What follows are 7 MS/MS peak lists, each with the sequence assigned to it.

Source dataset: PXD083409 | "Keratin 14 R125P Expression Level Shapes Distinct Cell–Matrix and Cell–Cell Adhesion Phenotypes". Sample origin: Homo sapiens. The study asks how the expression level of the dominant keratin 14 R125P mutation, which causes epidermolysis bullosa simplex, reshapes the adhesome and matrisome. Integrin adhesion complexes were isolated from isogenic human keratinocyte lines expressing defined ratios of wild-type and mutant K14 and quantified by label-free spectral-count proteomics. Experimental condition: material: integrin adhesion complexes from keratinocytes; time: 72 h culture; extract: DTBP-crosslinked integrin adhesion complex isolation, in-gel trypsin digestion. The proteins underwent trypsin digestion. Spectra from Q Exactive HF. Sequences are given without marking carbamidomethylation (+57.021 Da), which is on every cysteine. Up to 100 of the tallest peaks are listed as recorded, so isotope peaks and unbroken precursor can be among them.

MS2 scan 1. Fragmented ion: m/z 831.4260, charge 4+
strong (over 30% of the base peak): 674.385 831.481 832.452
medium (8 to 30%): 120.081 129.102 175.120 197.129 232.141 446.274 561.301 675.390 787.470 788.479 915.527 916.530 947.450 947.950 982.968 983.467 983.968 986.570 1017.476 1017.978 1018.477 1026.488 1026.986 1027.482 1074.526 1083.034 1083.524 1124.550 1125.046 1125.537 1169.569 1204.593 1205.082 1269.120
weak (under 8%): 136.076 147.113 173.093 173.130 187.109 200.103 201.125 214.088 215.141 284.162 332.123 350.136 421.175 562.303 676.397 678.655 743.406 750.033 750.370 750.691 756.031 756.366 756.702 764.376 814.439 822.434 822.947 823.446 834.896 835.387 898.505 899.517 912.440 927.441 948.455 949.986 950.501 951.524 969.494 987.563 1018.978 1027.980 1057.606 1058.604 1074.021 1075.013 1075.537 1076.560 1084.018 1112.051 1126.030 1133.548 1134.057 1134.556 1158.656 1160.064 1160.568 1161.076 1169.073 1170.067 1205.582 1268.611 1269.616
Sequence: DSFAQQLHQEAERQPGAASLTAAQLLDTLGR [secure]
Explained peaks: 674.39 is y6; 787.47 is y7; 561.30 is y5; 1026.99 is b19^2 M+1; 120.08 is imm F; 1026.49 is b19^2; 983.47 is b18^2 M+1; 982.97 is b18^2; 1027.48 is b19^2 M+2; 675.39 is y6 M+1; 1017.48 is b19-18^2; 915.53 is y8; 446.27 is y4; 1125.05 is b21-18^2 M+1; 1017.98 is b19-18^2 M+1; 986.57 is y9; 1018.48 is b19-18^2 M+2; 1124.55 is b21-18^2; 983.97 is b18^2 M+2; 788.48 is y7 M+1; 947.45 is b17^2; 947.95 is b17^2 M+1; 1074.53 is b20-17^2; 175.12 is y1; 232.14 is y2; 1269.12 is b24^2 M+1; 1204.59 is b23^2; 1169.57 is b22^2 M+1; 197.13 is LT-18 internal; 916.53 is y8 M+1; 1083.03 is b20^2; 562.30 is y5 M+1; 1269.62 is b24^2 M+2; 201.13 is SL internal; 1133.55 is b21^2; 1057.61 is y10; 1018.98 is b19-18^2 M+3; 898.51 is y8-17; 200.10 is AQ internal; 1027.98 is b19^2 M+3; 756.37 is b21^3 M+1; 1134.06 is b21^2 M+1; 1268.61 is b24^2; 948.46 is b17^2 M+2; 1170.07 is b22^2 M+2; 1169.07 is b22^2; 332.12 is b3-18; 1158.66 is y11; 834.90 is b14^2; 173.13 is SL-28 internal; 1058.60 is y10 M+1; 1074.02 is b20-18^2; 1134.56 is b21^2 M+2; 1160.57 is b22-18^2 M+1; 756.03 is b21^3; 756.70 is b21^3 M+2; 350.14 is b3; 173.09 is TA internal; 676.40 is y6 M+2; 215.14 is LT internal; 1161.08 is b22-18^2 M+2; 1160.06 is b22-18^2; 421.18 is b4; 927.44 is b8

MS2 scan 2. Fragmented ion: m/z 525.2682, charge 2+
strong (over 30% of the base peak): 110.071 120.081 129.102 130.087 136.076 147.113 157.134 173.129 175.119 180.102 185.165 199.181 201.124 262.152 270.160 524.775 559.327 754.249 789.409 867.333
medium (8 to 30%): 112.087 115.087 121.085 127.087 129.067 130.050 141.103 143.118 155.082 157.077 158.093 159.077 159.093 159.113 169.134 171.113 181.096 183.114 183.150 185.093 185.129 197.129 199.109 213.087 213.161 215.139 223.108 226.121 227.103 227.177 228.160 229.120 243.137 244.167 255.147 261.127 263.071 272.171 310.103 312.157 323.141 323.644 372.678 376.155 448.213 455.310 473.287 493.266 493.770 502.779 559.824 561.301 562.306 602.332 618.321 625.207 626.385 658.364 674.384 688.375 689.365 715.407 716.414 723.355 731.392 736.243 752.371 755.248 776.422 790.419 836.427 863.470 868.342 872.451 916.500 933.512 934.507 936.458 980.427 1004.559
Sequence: LM[Oxidation]DLLADSR [secure]
Explained peaks: 175.12 is y1; 262.15 is y2; 789.41 is y7; 561.30 is y5; 376.16 is b3; 197.13 is b2-64; 674.38 is y6; 790.42 is y7 M+1; 448.21 is y4; 158.09 is y1-17; 112.09 is imm R-17; 261.13 is b2; 872.45 is y8-64; 562.31 is y5 M+1; 312.16 is b3-64

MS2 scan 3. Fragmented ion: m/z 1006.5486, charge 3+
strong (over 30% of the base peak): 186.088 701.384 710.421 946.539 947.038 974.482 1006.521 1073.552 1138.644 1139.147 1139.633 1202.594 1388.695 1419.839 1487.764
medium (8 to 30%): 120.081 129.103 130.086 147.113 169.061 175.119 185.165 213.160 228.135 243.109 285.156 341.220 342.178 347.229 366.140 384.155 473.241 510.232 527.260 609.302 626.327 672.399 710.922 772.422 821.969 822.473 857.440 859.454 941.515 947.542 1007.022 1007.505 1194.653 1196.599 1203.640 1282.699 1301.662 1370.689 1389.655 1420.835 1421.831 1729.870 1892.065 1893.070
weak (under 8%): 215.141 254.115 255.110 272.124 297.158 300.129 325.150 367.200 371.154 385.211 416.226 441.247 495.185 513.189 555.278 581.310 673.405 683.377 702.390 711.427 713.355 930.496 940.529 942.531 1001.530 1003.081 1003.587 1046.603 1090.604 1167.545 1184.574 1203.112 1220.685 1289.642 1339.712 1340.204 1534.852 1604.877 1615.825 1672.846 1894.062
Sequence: LVQNGTEPSSLPFLDPNARPLVPEVSIK [secure]
Explained peaks: 1139.15 is y21^2 M+1; 1138.64 is y21^2; 946.54 is y17^2; 947.04 is y17^2 M+1; 1419.84 is y13; 710.42 is y13^2; 1420.84 is y13 M+1; 710.92 is y13^2 M+1; 342.18 is VQN internal; 672.40 is y6; 185.17 is a2; 1892.07 is y17; 147.11 is y1; 1893.07 is y17 M+1; 947.54 is y17^2 M+2; 129.10 is y1-18; 473.24 is PFLD internal; 213.16 is b2; 341.22 is b3; 1370.69 is b13; 347.23 is y3; 120.08 is imm F; 1194.65 is y22-17^2; 130.09 is y1-17; 1421.83 is y13 M+2; 1003.08 is y18^2; 1003.59 is y18^2 M+1; 1534.85 is y14; 272.12 is PSS internal; 1046.60 is y19^2; 1894.06 is y17 M+2; 711.43 is y13^2 M+2; 254.12 is PSS-18 internal; 215.14 is y4-17^2; 673.41 is y6 M+1; 385.21 is PSSL internal; 300.13 is QNG internal

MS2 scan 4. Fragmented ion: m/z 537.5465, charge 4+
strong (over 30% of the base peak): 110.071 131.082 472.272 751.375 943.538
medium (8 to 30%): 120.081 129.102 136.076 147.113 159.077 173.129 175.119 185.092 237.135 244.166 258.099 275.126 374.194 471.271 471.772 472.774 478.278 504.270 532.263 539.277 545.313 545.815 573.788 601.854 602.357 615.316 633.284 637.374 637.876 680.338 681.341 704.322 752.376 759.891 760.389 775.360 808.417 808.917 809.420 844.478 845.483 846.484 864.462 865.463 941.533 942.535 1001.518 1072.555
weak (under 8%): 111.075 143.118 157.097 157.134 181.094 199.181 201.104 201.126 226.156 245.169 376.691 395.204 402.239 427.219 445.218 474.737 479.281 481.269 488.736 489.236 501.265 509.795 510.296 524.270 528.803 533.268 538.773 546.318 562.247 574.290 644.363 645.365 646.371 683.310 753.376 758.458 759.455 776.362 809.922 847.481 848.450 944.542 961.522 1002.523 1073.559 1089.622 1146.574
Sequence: KPPARPSAAAAAIAVAAAEEER [probable]
Explained peaks: 545.31 is b12^2; 545.82 is b12^2 M+1; 175.12 is y1; 775.36 is y7; 601.85 is b13^2; 637.37 is b14^2; 704.32 is y6; 633.28 is y5; 1001.52 is y21-17^2; 637.88 is b14^2 M+1; 602.36 is b13^2 M+1; 509.80 is b11^2; 546.32 is b12^2 M+2; 776.36 is y7 M+1; 562.25 is y4; 510.30 is b11^2 M+1; 226.16 is b2; 1089.62 is b12

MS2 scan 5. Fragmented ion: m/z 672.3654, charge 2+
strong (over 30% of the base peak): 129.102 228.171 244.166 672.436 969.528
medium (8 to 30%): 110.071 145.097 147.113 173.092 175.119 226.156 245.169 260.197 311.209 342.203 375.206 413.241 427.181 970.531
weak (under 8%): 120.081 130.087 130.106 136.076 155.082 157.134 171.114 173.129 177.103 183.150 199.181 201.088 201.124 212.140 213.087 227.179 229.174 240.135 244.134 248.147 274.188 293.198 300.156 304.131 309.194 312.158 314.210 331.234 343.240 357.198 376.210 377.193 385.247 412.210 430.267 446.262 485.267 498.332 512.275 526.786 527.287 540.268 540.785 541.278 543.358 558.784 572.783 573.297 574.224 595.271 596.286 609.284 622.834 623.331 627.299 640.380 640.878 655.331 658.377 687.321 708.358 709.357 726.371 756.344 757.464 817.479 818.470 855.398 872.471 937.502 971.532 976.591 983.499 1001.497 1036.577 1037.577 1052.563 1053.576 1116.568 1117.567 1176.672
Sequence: VKM[Oxidation]PDVDISVPK [secure]
Explained peaks: 129.10 is y1-18; 244.17 is y2; 228.17 is b2; 969.53 is y9; 970.53 is y9 M+1; 147.11 is y1; 427.18 is PDVD internal; 413.24 is y4-17; 311.21 is b3-64; 375.21 is b3; 226.16 is y2-18; 245.17 is y2 M+1; 130.09 is y1-17; 1116.57 is y10; 1052.56 is y10-64; 540.27 is PDVDI internal; 130.11 is y1-18 M+1; 627.30 is PDVDIS internal; 1117.57 is y10 M+1; 430.27 is y4; 312.16 is PDV internal; 623.33 is y11^2 M+1; 229.17 is b2 M+1; 527.29 is y10-64^2 M+1; 971.53 is y9 M+2; 526.79 is y10-64^2; 357.20 is b3-18; 622.83 is y11^2; 1001.50 is b9; 658.38 is y6; 376.21 is b3 M+1; 937.50 is b9-64; 872.47 is y8; 558.78 is y10^2; 485.27 is y9^2

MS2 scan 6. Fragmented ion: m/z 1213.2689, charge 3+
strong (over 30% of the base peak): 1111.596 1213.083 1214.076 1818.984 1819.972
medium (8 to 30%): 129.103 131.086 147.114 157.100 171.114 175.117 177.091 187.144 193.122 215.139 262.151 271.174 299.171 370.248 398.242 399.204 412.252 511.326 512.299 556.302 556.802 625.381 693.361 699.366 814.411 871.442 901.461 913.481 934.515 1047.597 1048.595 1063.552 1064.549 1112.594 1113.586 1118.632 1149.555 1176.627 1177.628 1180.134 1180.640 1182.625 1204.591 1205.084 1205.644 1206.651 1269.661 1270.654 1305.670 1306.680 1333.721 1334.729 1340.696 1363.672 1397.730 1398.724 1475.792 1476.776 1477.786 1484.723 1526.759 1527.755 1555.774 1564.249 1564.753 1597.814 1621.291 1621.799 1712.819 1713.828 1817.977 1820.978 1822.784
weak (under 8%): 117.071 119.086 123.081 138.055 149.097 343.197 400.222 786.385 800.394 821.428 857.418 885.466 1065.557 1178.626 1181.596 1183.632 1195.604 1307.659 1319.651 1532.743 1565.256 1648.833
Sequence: VAAGVLCELAQDKEAADAIDAEGASAPLM[Oxidation]ELLHSR [secure]
Explained peaks: 1111.60 is y9; 1112.59 is y9 M+1; 1047.60 is y9-64; 299.17 is b4; 1397.73 is y13; 1269.66 is y11; 556.30 is y9^2; 1182.63 is y10; 1398.72 is y13 M+1; 1333.72 is y13-64; 1270.65 is y11 M+1; 1526.76 is y14; 398.24 is b5; 370.25 is a5; 262.15 is y2; 399.20 is y3; 1048.60 is y9-64 M+1; 699.37 is y13^2; 1484.72 is b14; 171.11 is b2; 175.12 is y1; 556.80 is y9^2 M+1; 913.48 is b9; 1564.75 is y29^2 M+1; 1597.81 is y15; 901.46 is y7; 1527.76 is y14 M+1; 1118.63 is y10-64; 1712.82 is y16; 1334.73 is y13-64 M+1; 1340.70 is y12; 1564.25 is y29^2; 1713.83 is y16 M+1; 1149.56 is b23^2; 871.44 is b17^2; 511.33 is b6; 625.38 is y5; 1555.77 is b15; 512.30 is y4; 800.39 is b8; 1183.63 is y10 M+1; 400.22 is KEAA internal; 1565.26 is y29^2 M+2; 1648.83 is y16-64

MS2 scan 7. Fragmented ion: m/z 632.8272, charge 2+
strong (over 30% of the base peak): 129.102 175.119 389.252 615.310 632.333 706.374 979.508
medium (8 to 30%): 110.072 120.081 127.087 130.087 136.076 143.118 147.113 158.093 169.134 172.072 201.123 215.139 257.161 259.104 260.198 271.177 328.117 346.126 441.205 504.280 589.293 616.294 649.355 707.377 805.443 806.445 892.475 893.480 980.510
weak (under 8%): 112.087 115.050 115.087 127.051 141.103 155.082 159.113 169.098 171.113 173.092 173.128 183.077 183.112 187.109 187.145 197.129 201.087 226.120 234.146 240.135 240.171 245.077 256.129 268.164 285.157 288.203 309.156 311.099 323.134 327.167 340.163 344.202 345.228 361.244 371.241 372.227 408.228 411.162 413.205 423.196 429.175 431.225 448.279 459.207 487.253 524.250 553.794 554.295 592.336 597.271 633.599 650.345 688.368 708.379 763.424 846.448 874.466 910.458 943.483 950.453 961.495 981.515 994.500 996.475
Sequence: SAPVM[Oxidation]LTLSDSK [probable]
Explained peaks: 615.31 is b6; 129.10 is y1-18; 147.11 is y1; 130.09 is y1-17; 650.35 is y6; 553.79 is y10^2; 910.46 is y8; 234.15 is y2; 554.30 is y10^2 M+1; 256.13 is b3; 763.42 is y7